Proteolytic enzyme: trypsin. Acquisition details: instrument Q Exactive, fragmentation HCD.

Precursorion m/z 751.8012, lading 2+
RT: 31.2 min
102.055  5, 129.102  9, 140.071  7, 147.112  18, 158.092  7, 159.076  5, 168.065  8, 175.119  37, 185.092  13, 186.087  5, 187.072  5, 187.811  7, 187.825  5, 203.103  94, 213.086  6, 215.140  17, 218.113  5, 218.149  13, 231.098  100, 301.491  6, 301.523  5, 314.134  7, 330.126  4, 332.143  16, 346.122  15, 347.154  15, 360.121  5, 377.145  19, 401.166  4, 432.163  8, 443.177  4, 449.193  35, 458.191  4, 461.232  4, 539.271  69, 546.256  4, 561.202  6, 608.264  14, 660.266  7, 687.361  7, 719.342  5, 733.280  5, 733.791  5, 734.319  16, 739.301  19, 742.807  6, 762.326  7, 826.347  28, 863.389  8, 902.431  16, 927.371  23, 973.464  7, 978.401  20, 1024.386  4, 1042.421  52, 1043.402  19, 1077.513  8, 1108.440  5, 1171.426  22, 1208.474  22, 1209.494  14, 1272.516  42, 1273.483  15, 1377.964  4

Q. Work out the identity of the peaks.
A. 147.112 is y1; 218.149 is y2; 461.232 is y4; 608.264 is y5; 739.301 is y6; 826.347 is y7; 1042.421 is y9; 1272.516 is y11; 231.098 is b2; 332.143 is b3; 129.102 is y1-H2O; 863.389 is y8-CH4SO; 213.086 is b2-H2O; 314.134 is b3-H2O; 443.177 is b4-H2O; 203.103 is a2; 742.807 is p-H2O++; 346.122 is int(TED); 102.055 is imm. E

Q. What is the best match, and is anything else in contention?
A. TETEDTSMM[Oxidation]NEAK
Confidence: high

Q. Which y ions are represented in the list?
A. y1, y2, y4, y5, y6, y7, y9 and y11.

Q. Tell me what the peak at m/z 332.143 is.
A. The peak at m/z 332.143 is assigned to b3, which represents the first 3 residues (TET), charge 1+.